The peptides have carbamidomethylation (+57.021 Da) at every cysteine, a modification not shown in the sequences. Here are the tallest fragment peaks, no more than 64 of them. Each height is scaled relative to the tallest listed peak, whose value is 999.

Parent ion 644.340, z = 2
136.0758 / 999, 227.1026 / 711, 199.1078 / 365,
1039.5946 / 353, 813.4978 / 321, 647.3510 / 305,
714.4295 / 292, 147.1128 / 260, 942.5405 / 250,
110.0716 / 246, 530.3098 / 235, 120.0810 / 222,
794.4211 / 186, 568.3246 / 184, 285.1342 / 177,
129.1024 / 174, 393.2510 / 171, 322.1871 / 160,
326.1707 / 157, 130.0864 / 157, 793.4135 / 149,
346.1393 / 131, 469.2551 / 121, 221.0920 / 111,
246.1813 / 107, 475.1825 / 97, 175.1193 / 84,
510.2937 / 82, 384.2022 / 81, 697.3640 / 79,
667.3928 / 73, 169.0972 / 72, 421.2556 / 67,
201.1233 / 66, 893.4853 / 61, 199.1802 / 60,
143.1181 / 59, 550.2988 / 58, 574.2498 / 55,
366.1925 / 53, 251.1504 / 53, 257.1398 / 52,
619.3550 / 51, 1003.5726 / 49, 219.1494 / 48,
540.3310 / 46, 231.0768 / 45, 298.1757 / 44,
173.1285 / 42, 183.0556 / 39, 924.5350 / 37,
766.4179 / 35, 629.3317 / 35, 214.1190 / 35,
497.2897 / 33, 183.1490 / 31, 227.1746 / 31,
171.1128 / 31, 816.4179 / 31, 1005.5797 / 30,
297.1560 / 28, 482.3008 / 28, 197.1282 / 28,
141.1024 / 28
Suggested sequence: [Formyl]-GYPEVALHFVK 85%
PTMs: formylation on the N-terminus
Theoretical neutral mass: 1286.6659 Da
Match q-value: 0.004
Measured neutral mass: 1286.665 Da
Peak labels: 110.0716 [imm(H)], 120.0810 [imm(F)], 129.1024 [y1-H2O], 130.0864 [y1-NH3], 136.0758 [imm(Y)], 143.1181 [int. VA-CO], 147.1128 [y1], 171.1128 [int. VA], 199.1078 [int. PE-CO], 221.0920 [a2], 227.1026 [int. PE], 231.0768 [b2-H2O], 246.1813 [y2], 251.1504 [int. LH], 257.1398 [int. HF-CO], 285.1342 [int. HF], 322.1871 [int. ALH], 326.1707 [int. PEV], 346.1393 [b3], 384.2022 [int. HFV], 393.2510 [y3], 421.2556 [int. VALH], 469.2551 [int. ALHF], 475.1825 [b4], 497.2897 [int. LHFV], 510.2937 [int. PEVAL], 530.3098 [y4], 574.2498 [b5], 647.3510 [int. PEVALH], 714.4295 [y6], 813.4978 [y7], 924.5350 [y8-H2O], 942.5405 [y8], 1039.5946 [y9]

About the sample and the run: Species listed for the study: Spodoptera frugiperda and Trichoplusia ni. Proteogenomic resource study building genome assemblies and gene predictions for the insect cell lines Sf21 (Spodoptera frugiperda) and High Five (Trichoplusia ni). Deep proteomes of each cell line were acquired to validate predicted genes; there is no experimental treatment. Recorded for this sample: strain: Sf21; material: cells; extract: tryptic peptides, high pH reversed-phase prefractionated; method: MaxQuant Andromeda peak list, HCD FTMS. The digesting enzyme was trypsin. Note that fragments of known charge are reported as if singly charged.